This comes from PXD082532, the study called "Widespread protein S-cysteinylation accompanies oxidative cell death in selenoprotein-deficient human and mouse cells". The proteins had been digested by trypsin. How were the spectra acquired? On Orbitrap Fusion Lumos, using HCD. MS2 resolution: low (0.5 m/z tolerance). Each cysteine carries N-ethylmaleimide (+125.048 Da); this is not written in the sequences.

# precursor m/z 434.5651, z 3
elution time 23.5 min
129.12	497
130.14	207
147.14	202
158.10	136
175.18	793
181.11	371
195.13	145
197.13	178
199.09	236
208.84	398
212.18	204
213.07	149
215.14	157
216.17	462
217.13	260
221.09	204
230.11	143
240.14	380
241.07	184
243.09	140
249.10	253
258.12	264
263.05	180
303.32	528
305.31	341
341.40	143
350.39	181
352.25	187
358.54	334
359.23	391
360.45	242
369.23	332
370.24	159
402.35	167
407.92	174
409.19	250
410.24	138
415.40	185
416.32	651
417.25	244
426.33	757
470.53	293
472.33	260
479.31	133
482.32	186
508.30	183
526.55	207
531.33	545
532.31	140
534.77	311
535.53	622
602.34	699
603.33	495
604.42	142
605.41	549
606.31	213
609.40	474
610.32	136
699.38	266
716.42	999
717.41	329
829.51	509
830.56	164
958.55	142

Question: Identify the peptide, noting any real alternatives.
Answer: SQQEINADIKR - very high

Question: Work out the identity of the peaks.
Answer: 716.42 is y(6); 175.18 is y(1); 602.34 is y(5); 416.32 is y(3); 531.33 is y(4); 303.32 is y(2); 829.51 is y(7); 216.17 is b(2); 208.84 is y(3)^2; 358.54 is y(6)^2; 717.41 is y(6) isotope; 699.38 is y(6)-NH3; 417.25 is y(3) isotope; 199.09 is b(2)-NH3; 415.40 is y(7)^2; 830.56 is y(7) isotope; 958.55 is y(8); 532.31 is y(4) isotope; 158.10 is y(1)-NH3

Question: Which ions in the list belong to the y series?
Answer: y1, y2, y3, y4, y5, y6, y7 and y8.

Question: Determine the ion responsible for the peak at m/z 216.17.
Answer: mz=216.17; ion=b(2); description=the first 2 residues (SQ), charge 1+

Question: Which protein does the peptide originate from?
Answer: Cancer/testis antigen family 45 member A2 (CT45A2, Q5DJT8, Homo sapiens), residues 118 to 128.

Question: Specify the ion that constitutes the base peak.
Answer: m/z: 716.42 | Ion: y(6) | Description: the last 6 residues (NADIKR), charge 1+